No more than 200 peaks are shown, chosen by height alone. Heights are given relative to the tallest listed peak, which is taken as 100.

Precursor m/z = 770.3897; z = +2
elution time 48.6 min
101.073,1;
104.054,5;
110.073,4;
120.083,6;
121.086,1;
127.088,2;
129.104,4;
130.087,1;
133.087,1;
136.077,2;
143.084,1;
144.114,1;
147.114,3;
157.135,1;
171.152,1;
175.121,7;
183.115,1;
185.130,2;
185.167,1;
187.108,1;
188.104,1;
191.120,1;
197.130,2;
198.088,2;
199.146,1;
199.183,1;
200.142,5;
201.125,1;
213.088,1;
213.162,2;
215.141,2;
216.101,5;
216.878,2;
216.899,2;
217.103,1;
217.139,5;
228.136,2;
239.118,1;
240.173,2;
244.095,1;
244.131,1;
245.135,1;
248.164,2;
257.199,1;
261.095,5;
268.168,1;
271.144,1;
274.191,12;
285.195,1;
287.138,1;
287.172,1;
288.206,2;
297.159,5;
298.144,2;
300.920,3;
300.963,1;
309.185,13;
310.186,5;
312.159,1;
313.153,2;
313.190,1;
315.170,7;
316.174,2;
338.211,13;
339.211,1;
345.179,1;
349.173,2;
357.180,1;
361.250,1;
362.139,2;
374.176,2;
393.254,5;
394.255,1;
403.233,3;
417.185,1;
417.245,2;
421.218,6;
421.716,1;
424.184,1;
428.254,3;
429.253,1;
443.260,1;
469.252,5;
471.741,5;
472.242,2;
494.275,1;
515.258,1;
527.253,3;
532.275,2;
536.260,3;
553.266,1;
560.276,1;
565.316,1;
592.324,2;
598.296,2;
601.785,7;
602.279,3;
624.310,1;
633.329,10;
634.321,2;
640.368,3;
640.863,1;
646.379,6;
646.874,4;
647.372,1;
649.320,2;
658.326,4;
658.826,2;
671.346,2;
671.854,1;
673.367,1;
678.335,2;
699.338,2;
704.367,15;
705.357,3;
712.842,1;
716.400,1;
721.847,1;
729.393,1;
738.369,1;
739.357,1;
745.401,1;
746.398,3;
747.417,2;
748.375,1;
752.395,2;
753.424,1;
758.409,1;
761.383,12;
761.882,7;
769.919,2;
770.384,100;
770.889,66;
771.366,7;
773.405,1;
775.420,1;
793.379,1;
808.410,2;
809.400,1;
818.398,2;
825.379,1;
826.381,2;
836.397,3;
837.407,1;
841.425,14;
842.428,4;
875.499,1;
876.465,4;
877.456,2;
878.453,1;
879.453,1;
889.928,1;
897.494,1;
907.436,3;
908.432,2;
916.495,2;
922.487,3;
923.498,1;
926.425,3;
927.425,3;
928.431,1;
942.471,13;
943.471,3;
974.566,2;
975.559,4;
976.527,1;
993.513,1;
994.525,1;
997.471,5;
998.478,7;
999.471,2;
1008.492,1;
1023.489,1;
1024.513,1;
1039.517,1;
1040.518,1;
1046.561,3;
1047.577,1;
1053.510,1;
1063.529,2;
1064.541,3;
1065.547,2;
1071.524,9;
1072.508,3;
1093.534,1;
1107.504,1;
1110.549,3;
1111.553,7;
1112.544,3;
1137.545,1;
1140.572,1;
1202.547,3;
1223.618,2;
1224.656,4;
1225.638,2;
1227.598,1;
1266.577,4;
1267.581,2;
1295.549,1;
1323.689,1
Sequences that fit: {"(-17.03)-QLLMETHATEEVR": "99%"}
Elemental formula: C65H106N18O23S; Monoisotopic mass: 1538.7399 Da; Precursor mass error: +16.2 ppm; Matched intensity: 57%; Backbone bonds with an ion: 11 of 12; Measured neutral mass: 1538.765 Da; Stretches of unproven order: Q1-L2
Fragment annotation: y1+ (175.12) | y2+ (274.19) | y3+ (403.23) | y4+ (532.28) | y5+ (633.33) | y6+ (704.37) | y7+ (841.43) | y7++ (421.22) | y8+ (942.47) | y8++ (471.74) | y9+ (1071.52) | y9++ (536.26) | y10+ (1202.55) | y10++ (601.79) | y11++ (658.33) | b3+ (338.21) | b4+ (469.25) | b5+ (598.30) | b6+ (699.34) | b7+ (836.40) | b8+ (907.44) | b9+ (1008.49) | b10+ (1137.55) | b11+ (1266.58) | y4-NH3+ (515.26) | y9-H2O+ (1053.51) | y9-H2O++ (527.25) | y11-H2O++ (649.32) | b7-H2O+ (818.40) | b10-H2O++ (560.28) | a2+ (197.13) | a6+ (671.35) | a7+ (808.41) | a8+ (879.45) | precursor-H2O++ (761.38) | precursor++ (770.38) | internal LM-CO (217.14) | internal TH (239.12) | internal LM (245.14) | internal ME (261.10) | internal MET (362.14) | internal LME (374.18) | Q immonium (101.07) | M immonium (104.05) | H immonium (110.07) | b3+ isotope (339.21) | y7++ isotope (421.72) | y8++ isotope (472.24) | y11++ isotope (658.83) | precursor-H2O++ isotope (761.88) | precursor++ isotope (770.89) | b7+ isotope (837.41) | y7+ isotope (842.43) | b8+ isotope (908.43) | y8+ isotope (943.47) | b11+ isotope (1267.58)

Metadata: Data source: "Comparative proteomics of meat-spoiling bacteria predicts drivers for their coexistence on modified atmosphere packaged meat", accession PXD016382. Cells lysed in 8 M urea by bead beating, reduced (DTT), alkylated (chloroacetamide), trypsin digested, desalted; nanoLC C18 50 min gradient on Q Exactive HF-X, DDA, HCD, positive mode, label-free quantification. Sample conditions: material: bacterial cells; medium: meat simulation medium; time: exponential growth phase. Cleaved with trypsin. The peptide ions were fragmented by HCD; the mass spectrometer was Q Exactive HF-X.